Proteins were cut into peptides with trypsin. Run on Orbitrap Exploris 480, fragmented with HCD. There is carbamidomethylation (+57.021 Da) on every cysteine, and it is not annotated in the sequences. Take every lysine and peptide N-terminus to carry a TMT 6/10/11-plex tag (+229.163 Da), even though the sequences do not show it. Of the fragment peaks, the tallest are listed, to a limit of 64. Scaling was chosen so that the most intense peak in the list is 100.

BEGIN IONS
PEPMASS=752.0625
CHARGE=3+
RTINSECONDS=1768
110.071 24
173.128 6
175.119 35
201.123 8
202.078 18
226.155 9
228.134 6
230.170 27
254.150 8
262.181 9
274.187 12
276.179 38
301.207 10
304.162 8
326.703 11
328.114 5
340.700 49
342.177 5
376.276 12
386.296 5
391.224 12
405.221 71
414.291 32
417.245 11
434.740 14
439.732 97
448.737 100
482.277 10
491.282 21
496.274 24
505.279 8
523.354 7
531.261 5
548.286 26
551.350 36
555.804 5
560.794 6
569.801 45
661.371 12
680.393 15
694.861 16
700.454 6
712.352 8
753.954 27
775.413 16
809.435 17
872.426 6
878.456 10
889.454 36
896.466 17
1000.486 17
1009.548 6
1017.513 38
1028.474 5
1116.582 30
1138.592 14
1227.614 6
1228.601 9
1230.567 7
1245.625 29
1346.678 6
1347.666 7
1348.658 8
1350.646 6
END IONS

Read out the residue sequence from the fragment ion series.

From precursor m/z 752.0625 and charge 3+, the neutral mass comes to 2253.166 Da.

y ladder, starting at 19.018 for water plus a proton, read from the C-terminus:
y1 175.119: +156.101 = R
y2 304.162: +129.043 = E
y3 417.245: +113.083 = L/I
y4 548.286: +131.041 = M
y5 661.371: +113.085 = L/I
y6 775.413: +114.042 = N
y7 889.454: +114.041 = N
y8 1017.513: +128.059 = Q
y9 1116.582: +99.069 = V
y10 1245.625: +129.043 = E
Spacing between the final y ion and MH+: 1008.55 = residues not identified by this step

With a proton (1.007) as the starting point, the b ladder from the N-terminus reads:
b1 301.207: +300.200 = A with the terminal +229.16
b2 414.291: +113.084 = L/I
b3 551.350: +137.059 = H
b4 680.393: +129.043 = E
b5 809.435: +129.042 = E
b6 896.466: +87.031 = S
b7 1009.548: +113.082 = L/I
b8 1138.592: +129.044 = E

Sequence matched: AIHEESIEVQNNIMIER (theoretical mass 2253.163 Da). The ladders do not distinguish L from I.

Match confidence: almost certain
Peaks accounted for:
110.071 → immonium H
173.128 → internal SI-CO
175.119 → y1
201.123 → internal SI
228.134 → internal VQ
230.170 → whole tag
276.179 → b3++
301.207 → b1
304.162 → y2
340.700 → b4++
342.177 → internal VQN
386.296 → a2
405.221 → b5++
414.291 → b2
417.245 → y3
439.732 → b6-H2O++
448.737 → b6++
496.274 → b7-H2O++
505.279 → b7++
523.354 → a3
531.261 → y4-NH3
548.286 → y4
551.350 → b3
560.794 → b8-H2O++
569.801 → b8++
661.371 → y5
680.393 → b4
775.413 → y6
809.435 → b5
872.426 → y7-NH3
878.456 → b6-H2O
889.454 → y7
896.466 → b6
1000.486 → y8-NH3
1009.548 → b7
1017.513 → y8
1116.582 → y9
1138.592 → b8
1227.614 → y10-H2O
1228.601 → y10-NH3
1245.625 → y10